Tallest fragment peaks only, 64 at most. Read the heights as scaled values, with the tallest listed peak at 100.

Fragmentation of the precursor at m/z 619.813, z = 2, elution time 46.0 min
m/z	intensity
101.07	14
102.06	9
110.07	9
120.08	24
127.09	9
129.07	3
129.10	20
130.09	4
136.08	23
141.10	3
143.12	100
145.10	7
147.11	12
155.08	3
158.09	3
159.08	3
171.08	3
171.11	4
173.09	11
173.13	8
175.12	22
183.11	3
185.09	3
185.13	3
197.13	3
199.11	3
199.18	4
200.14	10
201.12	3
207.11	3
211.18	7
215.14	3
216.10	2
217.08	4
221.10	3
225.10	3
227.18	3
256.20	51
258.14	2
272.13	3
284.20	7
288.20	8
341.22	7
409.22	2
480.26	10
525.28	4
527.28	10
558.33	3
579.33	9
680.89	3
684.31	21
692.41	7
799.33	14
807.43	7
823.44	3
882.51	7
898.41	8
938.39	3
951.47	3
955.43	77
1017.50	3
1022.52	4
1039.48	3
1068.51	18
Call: [Carbamidomethyl]-LLGVDC[Carbamidomethyl]YVSR
Estimated confidence: 85%
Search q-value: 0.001
Order not shown by the fragments: C6-S9
Explained peaks: immonium Y (136.08), a1 (143.12), y1-NH3 (158.09), b1 (171.11), y1 (175.12), a2 (256.20), b2 (284.20), b3 (341.22), y5 (684.31), y6 (799.33), y7 (898.41), y8-NH3 (938.39), y8 (955.43), y9 (1068.51)

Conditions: Digestion of the proteins employed trypsin. Instrument: Q Exactive, HCD.